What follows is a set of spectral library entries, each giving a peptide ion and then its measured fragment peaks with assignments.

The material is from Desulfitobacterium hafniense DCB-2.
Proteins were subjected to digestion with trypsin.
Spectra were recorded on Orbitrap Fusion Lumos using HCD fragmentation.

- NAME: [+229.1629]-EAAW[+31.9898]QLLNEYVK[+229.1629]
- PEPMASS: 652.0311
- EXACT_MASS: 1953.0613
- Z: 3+
|| Product m/z || RA || annotation ||
|| 847.417 || 100 || b5 ||
|| 376.277 || 90 || y1 ||
|| 518.316 || 67 ||  ||
|| 475.346 || 61 || y2 ||
|| 719.359 || 54 || b4 ||
|| 501.289 || 45 || b3 ||
|| 174.056 || 45 ||  ||
|| 638.410 || 40 || y3 ||
|| 230.171 || 40 || tag ion ||
|| 960.501 || 39 || b6 ||
|| 881.495 || 32 || y5 ||
|| 430.252 || 27 || b2 ||
|| 736.385 || 25 ||  ||
|| 819.422 || 25 || a5 ||
|| 178.253 || 20 ||  ||
|| 136.076 || 20 || immonium Y ||
|| 359.215 || 19 || b1 ||
|| 588.358 || 19 ||  ||
|| 767.453 || 15 || y4 ||
|| 244.094 || 13 || internal NE ||
|| 691.364 || 13 || a4 ||
|| 932.506 || 12 || a6 ||
|| 120.081 || 10 ||  ||
|| 146.061 || 9 ||  ||
|| 101.071 || 9 || immonium Q ||
|| 110.072 || 8 ||  ||
|| 202.051 || 8 ||  ||
|| 1073.586 || 7 || b7 ||
|| 360.184 || 7 ||  ||
|| 228.135 || 7 || internal LN ||
|| 133.087 || 7 ||  ||
|| 994.577 || 7 || y6 ||
|| 864.472 || 7 || y5-NH3 ||
|| 407.158 || 6 || internal NEY ||
|| 226.083 || 6 || internal NE-H2O ||
|| 216.099 || 6 || internal NE-CO ||
|| 977.551 || 6 || y6-NH3 ||
|| 284.104 || 6 ||  ||
|| 377.240 || 5 ||  ||
|| 696.334 || 5 ||  ||
|| 402.258 || 5 || a2 ||
|| 265.119 || 5 ||  ||
|| 749.444 || 5 || y4-H2O ||
|| 643.400 || 5 ||  ||
|| 586.858 || 5 ||  ||
|| 188.161 || 5 ||  ||
|| 473.295 || 4 || a3 ||
|| 183.114 || 4 ||  ||
|| 191.082 || 4 ||  ||
|| 548.276 || 4 ||  ||
|| 424.213 || 4 ||  ||
|| 544.330 || 4 ||  ||
|| 490.325 || 4 ||  ||
|| 336.689 || 4 ||  ||
|| 331.220 || 4 || a1 ||
|| 357.178 || 4 || internal LNE ||
|| 915.483 || 4 ||  ||
|| 943.478 || 3 || b6-NH3 ||
|| 148.040 || 3 ||  ||
|| 659.343 || 3 ||  ||
|| 892.463 || 3 ||  ||
|| 199.181 || 3 || internal LL-CO ||
|| 347.137 || 3 || internal W[+31.9898]Q ||
|| 235.120 || 3 ||  ||
|| 102.055 || 3 || immonium E ||
|| 477.244 || 3 ||  ||
|| 368.696 || 3 ||  ||
|| 485.331 || 3 ||  ||
|| 801.412 || 3 ||  ||
|| 777.434 || 3 ||  ||
|| 173.071 || 3 ||  ||
|| 197.129 || 3 ||  ||
|| 185.057 || 3 ||  ||
|| 236.104 || 3 ||  ||
|| 802.479 || 3 ||  ||
|| 183.150 || 3 ||  ||
|| 603.407 || 3 ||  ||
|| 570.347 || 3 ||  ||
|| 350.686 || 3 ||  ||
|| 689.396 || 3 ||  ||
|| 401.209 || 3 ||  ||
|| 175.120 || 3 ||  ||
|| 433.299 || 3 ||  ||
|| 606.367 || 2 ||  ||
|| 502.320 || 2 ||  ||
|| 227.176 || 2 || internal LL ||
|| 312.099 || 2 ||  ||
|| 176.160 || 2 ||  ||
|| 658.839 || 2 ||  ||
|| 729.435 || 2 ||  ||
|| 457.210 || 2 ||  ||
|| 831.420 || 2 ||  ||
|| 247.108 || 2 ||  ||
|| 340.151 || 2 ||  ||
|| 386.262 || 2 ||  ||
|| 235.145 || 2 ||  ||
|| 846.412 || 2 ||  ||
|| 349.245 || 2 ||  ||
|| 311.116 || 2 ||  ||
|| 545.314 || 2 ||  ||
Estimated probability: 0.90

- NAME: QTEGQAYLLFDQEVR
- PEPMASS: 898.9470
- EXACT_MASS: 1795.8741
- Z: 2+
|| Product m/z || RA || annotation ||
|| 531.290 || 100 || y4 ||
|| 175.119 || 76 || y1 ||
|| 274.188 || 73 || y2 ||
|| 178.253 || 66 ||  ||
|| 230.171 || 57 ||  ||
|| 1254.659 || 57 ||  ||
|| 1183.622 || 54 ||  ||
|| 140.071 || 49 ||  ||
|| 907.474 || 45 || y7 iso1 ||
|| 212.104 || 45 || b2-H2O ||
|| 184.109 || 40 ||  ||
|| 906.471 || 40 || y7 ||
|| 186.088 || 40 ||  ||
|| 1020.557 || 38 || y8 iso1 ||
|| 297.120 || 33 || internal EGQ-H2O ||
|| 670.455 || 32 ||  ||
|| 343.256 || 32 ||  ||
|| 1019.555 || 31 || y8 ||
|| 457.344 || 31 ||  ||
|| 213.088 || 30 || b2-NH3 ||
|| 794.389 || 30 || y6 iso1 ||
|| 185.093 || 29 ||  ||
|| 793.386 || 29 || y6 ||
|| 324.120 || 27 ||  ||
|| 456.340 || 27 ||  ||
|| 169.061 || 26 ||  ||
|| 646.318 || 26 || y5 ||
|| 187.072 || 26 ||  ||
|| 323.136 || 23 ||  ||
|| 230.114 || 23 || b2 ||
|| 158.093 || 21 || y1-NH3 ||
|| 1253.654 || 21 || y10 ||
|| 136.076 || 21 || immonium Y ||
|| 244.094 || 21 ||  ||
|| 376.277 || 21 ||  ||
|| 1182.617 || 21 || y9 ||
|| 194.093 || 20 ||  ||
|| 1439.737 || 20 ||  ||
|| 741.493 || 20 ||  ||
|| 101.071 || 19 || a1 ||
|| 342.131 || 19 || b3-NH3 ||
|| 258.109 || 19 ||  ||
|| 102.055 || 19 || immonium E ||
|| 257.162 || 19 || y2-NH3 ||
|| 842.539 || 18 ||  ||
|| 195.077 || 18 ||  ||
|| 556.412 || 18 ||  ||
|| 598.249 || 18 || b6-NH3 ||
|| 348.193 || 18 || internal AYL ||
|| 416.179 || 16 || b4 ||
|| 398.169 || 16 || b4-H2O ||
|| 315.261 || 16 ||  ||
|| 231.098 || 16 ||  ||
|| 1568.778 || 15 ||  ||
|| 315.131 || 14 || internal EGQ ||
|| 235.109 || 14 ||  ||
|| 249.161 || 14 ||  ||
|| 399.152 || 14 || b4-NH3 ||
|| 527.211 || 14 || b5-NH3 ||
|| 167.082 || 13 ||  ||
|| 513.279 || 13 || y4-H2O ||
|| 240.099 || 13 ||  ||
|| 207.113 || 12 ||  ||
|| 257.125 || 12 || internal GQA ||
|| 296.125 || 12 ||  ||
|| 391.163 || 12 || internal FDQ ||
|| 501.289 || 12 ||  ||
|| 514.264 || 12 || y4-NH3 ||
|| 473.295 || 11 ||  ||
|| 277.156 || 11 ||  ||
|| 341.147 || 11 || b3-H2O ||
|| 669.451 || 10 ||  ||
|| 415.195 || 10 ||  ||
|| 368.158 || 10 ||  ||
|| 202.119 || 10 || a2 ||
|| 824.528 || 10 ||  ||
|| 356.110 || 10 ||  ||
|| 526.227 || 9 || b5-H2O ||
|| 555.409 || 9 ||  ||
|| 373.137 || 9 || internal DQE ||
|| 381.141 || 9 ||  ||
|| 357.178 || 9 || internal QEV ||
|| 203.103 || 9 ||  ||
|| 1550.768 || 9 ||  ||
|| 120.081 || 9 || immonium F ||
|| 1382.717 || 9 ||  ||
|| 597.265 || 8 || b6-H2O ||
|| 252.099 || 8 ||  ||
|| 227.176 || 8 ||  ||
|| 309.120 || 8 ||  ||
|| 363.168 || 8 || internal QAY ||
|| 403.232 || 8 || y3 ||
|| 402.220 || 8 ||  ||
|| 157.098 || 8 ||  ||
|| 520.206 || 8 || internal FDQE ||
|| 376.188 || 7 || internal LFD ||
|| 200.103 || 7 ||  ||
|| 270.109 || 7 ||  ||
|| 498.233 || 7 ||  ||
|| 816.438 || 7 ||  ||
Estimated probability: 0.99